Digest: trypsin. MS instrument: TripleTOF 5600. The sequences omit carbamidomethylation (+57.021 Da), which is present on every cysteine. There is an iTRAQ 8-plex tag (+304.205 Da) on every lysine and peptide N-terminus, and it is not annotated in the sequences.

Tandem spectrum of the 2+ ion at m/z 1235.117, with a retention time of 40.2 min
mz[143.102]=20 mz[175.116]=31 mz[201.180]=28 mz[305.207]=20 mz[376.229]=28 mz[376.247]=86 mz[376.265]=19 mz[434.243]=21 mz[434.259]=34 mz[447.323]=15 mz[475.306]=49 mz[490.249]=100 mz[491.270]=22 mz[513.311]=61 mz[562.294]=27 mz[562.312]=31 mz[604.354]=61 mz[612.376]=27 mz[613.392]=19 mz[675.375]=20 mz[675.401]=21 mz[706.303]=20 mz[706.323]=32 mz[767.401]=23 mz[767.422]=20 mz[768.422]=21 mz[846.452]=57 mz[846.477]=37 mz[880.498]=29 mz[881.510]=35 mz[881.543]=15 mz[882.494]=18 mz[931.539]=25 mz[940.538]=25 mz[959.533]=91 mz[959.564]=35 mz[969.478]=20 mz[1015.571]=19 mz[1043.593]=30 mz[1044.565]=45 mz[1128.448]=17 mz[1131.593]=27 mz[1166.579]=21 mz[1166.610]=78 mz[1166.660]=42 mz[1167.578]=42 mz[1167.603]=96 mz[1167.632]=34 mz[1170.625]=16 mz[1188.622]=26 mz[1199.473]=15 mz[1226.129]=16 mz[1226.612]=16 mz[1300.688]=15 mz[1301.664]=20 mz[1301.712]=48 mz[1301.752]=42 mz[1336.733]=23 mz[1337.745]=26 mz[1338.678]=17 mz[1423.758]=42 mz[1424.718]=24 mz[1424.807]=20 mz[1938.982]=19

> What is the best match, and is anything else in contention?
1. EGALGNIPTIAFCDTDSPMR 0.99

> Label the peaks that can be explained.
175.116 is y1; 490.249 is y4; 706.323 is y6; 1128.448 is y9; 1199.473 is y10; 434.259 is b1; 491.270 is b2; 562.312 is b3; 675.401 is b4; 846.452 is b6; 959.533 is b7; 1226.612 is p-NH3^2
Probable co-eluting peptide: AVEYLYSGIPEQAEVPAVAR [z=2] - 513.311 is y5; 767.422 is b4; 1166.610 is y11; 1423.758 is y14